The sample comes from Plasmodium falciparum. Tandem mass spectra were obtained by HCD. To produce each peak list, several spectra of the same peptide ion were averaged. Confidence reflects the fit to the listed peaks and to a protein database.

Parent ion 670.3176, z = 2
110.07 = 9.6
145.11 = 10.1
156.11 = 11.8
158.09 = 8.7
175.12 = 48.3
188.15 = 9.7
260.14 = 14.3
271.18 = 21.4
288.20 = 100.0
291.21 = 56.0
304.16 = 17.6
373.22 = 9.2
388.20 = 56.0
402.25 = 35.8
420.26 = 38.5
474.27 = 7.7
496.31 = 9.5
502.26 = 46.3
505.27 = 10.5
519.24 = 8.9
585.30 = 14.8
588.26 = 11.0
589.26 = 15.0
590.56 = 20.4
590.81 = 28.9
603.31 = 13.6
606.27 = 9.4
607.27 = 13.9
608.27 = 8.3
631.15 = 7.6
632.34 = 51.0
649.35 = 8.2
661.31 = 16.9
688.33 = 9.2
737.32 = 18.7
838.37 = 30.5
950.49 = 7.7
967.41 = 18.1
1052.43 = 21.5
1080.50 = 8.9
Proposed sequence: (itraq4)-DLETSC(cam)SDIR - 99%
PTMs: an iTRAQ 4-plex tag on the N-terminus and carbamidomethylation on C6 | Calculated mass: 1338.6207 Da | Share of listed intensity explained: 47%
Peak assignments:
110.07 = 9.6 <?>
145.11 = 10.1 <cleaved tag>
156.11 = 11.8 <?>
158.09 = 8.7 <y1-17>
175.12 = 48.3 <y1>
188.15 = 9.7 <?>
260.14 = 14.3 <b1>
271.18 = 21.4 <y2-17>
288.20 = 100.0 <y2>
291.21 = 56.0 <?>
304.16 = 17.6 <?>
373.22 = 9.2 <b2>
388.20 = 56.0 <?>
402.25 = 35.8 <?>
420.26 = 38.5 <?>
474.27 = 7.7 <a3>
496.31 = 9.5 <?>
502.26 = 46.3 <b3>
505.27 = 10.5 <?>
519.24 = 8.9 <?>
585.30 = 14.8 <b4-18>
588.26 = 11.0 <?>
589.26 = 15.0 <?>
590.56 = 20.4 <?>
590.81 = 28.9 <?>
603.31 = 13.6 <b4>
606.27 = 9.4 <?>
607.27 = 13.9 <?>
608.27 = 8.3 <?>
631.15 = 7.6 <?>
632.34 = 51.0 <?>
649.35 = 8.2 <?>
661.31 = 16.9 <prec-18^2>
688.33 = 9.2 <?>
737.32 = 18.7 <y6>
838.37 = 30.5 <y7>
950.49 = 7.7 <?>
967.41 = 18.1 <y8>
1052.43 = 21.5 <b8>
1080.50 = 8.9 <y9>